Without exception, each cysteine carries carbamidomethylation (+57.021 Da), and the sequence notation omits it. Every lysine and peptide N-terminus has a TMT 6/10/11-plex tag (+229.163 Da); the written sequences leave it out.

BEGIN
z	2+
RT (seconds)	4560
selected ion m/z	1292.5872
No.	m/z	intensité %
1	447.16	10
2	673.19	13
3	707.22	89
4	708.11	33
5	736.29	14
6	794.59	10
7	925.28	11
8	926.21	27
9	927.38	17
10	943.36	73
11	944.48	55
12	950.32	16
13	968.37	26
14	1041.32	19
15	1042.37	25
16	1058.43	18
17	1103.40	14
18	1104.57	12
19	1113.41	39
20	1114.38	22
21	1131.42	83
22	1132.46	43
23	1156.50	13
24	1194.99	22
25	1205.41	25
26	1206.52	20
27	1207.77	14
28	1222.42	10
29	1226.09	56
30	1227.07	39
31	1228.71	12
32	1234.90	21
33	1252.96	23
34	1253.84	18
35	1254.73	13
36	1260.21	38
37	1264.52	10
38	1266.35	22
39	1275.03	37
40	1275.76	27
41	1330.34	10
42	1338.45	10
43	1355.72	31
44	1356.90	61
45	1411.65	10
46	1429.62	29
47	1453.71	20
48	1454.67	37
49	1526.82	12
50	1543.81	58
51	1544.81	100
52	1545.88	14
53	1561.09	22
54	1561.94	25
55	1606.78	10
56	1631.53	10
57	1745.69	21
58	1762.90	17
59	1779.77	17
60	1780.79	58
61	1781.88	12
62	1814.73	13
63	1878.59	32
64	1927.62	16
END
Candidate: FQSDSSSYPTVDSNSLLGQS[+79.9663]R
Chance of being right: 55%
Runners-up: FQSDSSSYPTVDSNS[+79.9663]LLGQSR - 30%; FQSDSSSYPTVDS[+79.9663]NSLLGQSR - 5%
Too few site-determining ions to place the modification firmly.
Source protein: Serine/arginine repetitive matrix protein 2 (SRRM2, Q9UQ35); Residues: 1138-1158
Annotated peaks for the leading candidate:
mz,ion
707.22,b4
708.11,b4 13C
736.29,y6-NH3
943.36,y9-H3PO4
944.48,y9-H3PO4 13C
950.32,b7-H2O
968.37,b7
1041.32,y9
1058.43,y10-H3PO4
1103.40,a8
1113.41,b8-H2O
1131.42,b8
1132.46,b8 13C
1156.50,y10
1228.71,b9
1338.45,y12-H2O
1355.72,y13-H3PO4
1411.65,b11-NH3
1453.71,y13
1543.81,b12
1779.77,y17-H3PO4
1814.73,b15-NH3

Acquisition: Sample source (organism): Homo sapiens. Recorded for this sample: strain: HEK293T; material: cells; extract: phosphopeptide enrichment (Fe-NTA); fraction: 5. Protease: trypsin. Data were collected with CID fragmentation on Orbitrap Fusion Lumos. Low-resolution MS/MS; allow 0.5 m/z on fragment masses.